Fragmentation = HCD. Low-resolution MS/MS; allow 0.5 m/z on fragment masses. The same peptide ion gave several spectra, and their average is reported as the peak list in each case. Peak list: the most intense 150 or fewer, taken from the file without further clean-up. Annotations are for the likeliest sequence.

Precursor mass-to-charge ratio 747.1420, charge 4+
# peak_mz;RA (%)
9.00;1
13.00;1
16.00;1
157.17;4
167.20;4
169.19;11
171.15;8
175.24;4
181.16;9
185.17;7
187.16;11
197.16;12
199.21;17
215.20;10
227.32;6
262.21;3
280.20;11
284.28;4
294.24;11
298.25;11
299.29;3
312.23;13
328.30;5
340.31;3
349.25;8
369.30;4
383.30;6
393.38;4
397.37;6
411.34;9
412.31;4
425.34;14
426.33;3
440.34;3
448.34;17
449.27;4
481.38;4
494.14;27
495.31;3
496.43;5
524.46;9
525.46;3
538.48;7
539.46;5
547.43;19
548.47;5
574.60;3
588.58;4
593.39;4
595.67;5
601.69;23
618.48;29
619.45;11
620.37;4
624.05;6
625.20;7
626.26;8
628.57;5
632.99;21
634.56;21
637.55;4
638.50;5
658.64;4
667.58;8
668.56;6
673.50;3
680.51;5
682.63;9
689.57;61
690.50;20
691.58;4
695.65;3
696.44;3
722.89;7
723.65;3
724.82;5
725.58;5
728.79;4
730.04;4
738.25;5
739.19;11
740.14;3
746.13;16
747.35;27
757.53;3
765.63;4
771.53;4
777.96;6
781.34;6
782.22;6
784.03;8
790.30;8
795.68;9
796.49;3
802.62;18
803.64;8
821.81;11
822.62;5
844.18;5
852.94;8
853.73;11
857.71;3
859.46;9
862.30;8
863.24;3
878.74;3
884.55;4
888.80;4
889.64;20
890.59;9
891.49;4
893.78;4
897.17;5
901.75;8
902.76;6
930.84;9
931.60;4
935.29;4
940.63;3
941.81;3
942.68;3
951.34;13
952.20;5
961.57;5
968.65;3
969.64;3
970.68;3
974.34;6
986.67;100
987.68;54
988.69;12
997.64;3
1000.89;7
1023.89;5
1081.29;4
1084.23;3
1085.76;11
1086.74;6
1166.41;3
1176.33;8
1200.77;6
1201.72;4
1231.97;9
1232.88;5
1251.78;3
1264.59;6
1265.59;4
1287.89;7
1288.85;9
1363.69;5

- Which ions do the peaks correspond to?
  175.24 y1+ +R, 262.21 y2+ +S, 349.25 y3+ +S, 448.34 y4+ +V, 547.43 y5+ +V, 618.48 y6+ +A, 689.57 y7+ +A, 802.62 y8+ +I, 889.64 y9+ +S, 986.67 y10+ +P, 494.14 y10++, 1085.76 y11+ +V, 1200.77 y12+ +D, 1287.89 y13+ +S, 1231.97 y25++, 821.81 y25+++, 859.46 y26+++ +I, 197.16 b2+ +VP, 298.25 b3+ +T, 411.34 b4+ +I, 524.46 b5+ +I, 637.55 b6+ +L, 940.63 b9+ +GMD, 951.34 b19++, 634.56 b19+++, 667.58 b20+++ +V, 157.17 y1-H2O+, 968.65 y10-H2O+, 280.20 b3-H2O+, 393.38 b4-H2O+, 169.19 a2+, 930.84 y19++ or y28+++, 449.27 y4+ 13C, 525.46 b5+ 13C, 548.47 y5+ 13C, 619.45 y6+ 13C, 690.50 y7+ 13C, 803.64 y8+ 13C, 890.59 y9+ 13C, 987.68 y10+ 13C, 1086.74 y11+ 13C, 1201.72 y12+ 13C

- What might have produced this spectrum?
  VPTIILGMDVSHGSPGHSDVPSIAAVVSSR
Certainty: confident, 99%

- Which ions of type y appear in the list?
  y1, y2, y3, y4, y5, y6, y7, y8, y9, y10, y11, y12, y13, y25 and y26.

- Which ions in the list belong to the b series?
  b2, b3, b4, b5, b6, b9, b19 and b20.

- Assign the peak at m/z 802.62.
  m/z 802.62 is due to y8+, that is, the last 8 residues (IAAVVSSR), charge 1+.